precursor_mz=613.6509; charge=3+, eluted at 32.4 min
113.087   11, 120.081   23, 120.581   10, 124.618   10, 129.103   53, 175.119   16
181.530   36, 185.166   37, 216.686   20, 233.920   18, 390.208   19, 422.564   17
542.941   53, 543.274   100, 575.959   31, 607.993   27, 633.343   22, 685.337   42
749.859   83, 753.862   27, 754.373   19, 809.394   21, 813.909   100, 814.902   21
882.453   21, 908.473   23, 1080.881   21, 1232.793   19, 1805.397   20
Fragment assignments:
175.119  y1
390.208  y3
633.343  y5
908.473  y7
685.337  y11^2
749.859  y12^2
813.909  y13^2
542.941  y13^3
185.166  a2
607.993  p-NH3^3
120.081  immonium F
543.274  y13^3 isotope
Peptide candidates:
1. LVKEAFNEFQKDQSR - confident, 99%
PTMs: none
Precursor mass error: -0.8 ppm
Matched intensity: 59%
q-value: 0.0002
Measured neutral mass: 1837.931 Da
Order taken from the database: L1-V2, A5-E8, F9-Q10, K11-D12, Q13-S14

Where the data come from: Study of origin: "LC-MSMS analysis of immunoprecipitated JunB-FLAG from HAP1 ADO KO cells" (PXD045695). The sample was prepared from Homo sapiens. Sample details: strain: HAP1; material: cells; genotype: ADO knockout, transfected with JUNB-FLAG plasmid; health: chronic myelogenous leukemia derived cell line; treatment: non-targeting control siRNA; dose: 25 nM siRNA; medium: IMDM; extract: JUNB-FLAG immunoprecipitation (Flag-Trap), Arg-C digest. Instrument: Orbitrap Eclipse; fragmentation: HCD.